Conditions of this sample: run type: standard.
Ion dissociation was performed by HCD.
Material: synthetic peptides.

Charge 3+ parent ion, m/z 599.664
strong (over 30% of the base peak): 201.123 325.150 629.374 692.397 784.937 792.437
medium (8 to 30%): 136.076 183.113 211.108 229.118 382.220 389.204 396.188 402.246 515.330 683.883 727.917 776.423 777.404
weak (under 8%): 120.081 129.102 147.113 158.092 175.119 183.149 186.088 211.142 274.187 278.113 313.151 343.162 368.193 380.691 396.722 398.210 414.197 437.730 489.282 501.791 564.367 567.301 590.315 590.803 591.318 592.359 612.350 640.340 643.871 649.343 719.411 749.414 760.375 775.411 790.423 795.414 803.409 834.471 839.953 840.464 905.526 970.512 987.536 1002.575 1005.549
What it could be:
- EVNAPRQPLYNIQVR | 0.99
Molecular formula: C79H129N25O23
Monoisotopic mass: 1795.9693 Da
Intensity explained: 88%
Neutral mass: 1795.970 Da
Residues whose order the peaks leave open: R6-Q7
Explained peaks: y13(2+) (784.937); y11(2+) (692.397); y6 (792.437); a2 (201.123); b3-H2O (325.150); y5 (629.374); b7-H2O (777.404); y12(2+) (727.917); Y immonium (136.076); b4-H2O (396.188); y11-NH3(2+) (683.883); b2-H2O (211.108); y3 (402.246); y4 (515.330); b2 (229.118); b7-H2O(2+) (389.204); int PRQ (382.220); y13-NH3(2+) (776.423); b9-H2O (987.536); b7 (795.414); b3 (343.162); y1 (175.119); y8 (1002.575); int PL-CO (183.149); y8(2+) (501.791); int PRQPL (592.359); b6-H2O (649.343); y6-NH3 (775.411); y7 (905.526); y10(2+) (643.871); y1-NH3 (158.092); y2 (274.187); b9 (1005.549); int NA (186.088); b4 (414.197); y14(2+) (834.471); int YN (278.113); b7(2+) (398.210); int PL (211.142); y5-NH3 (612.350); b8-H2O(2+) (437.730); y6(2+) (396.722)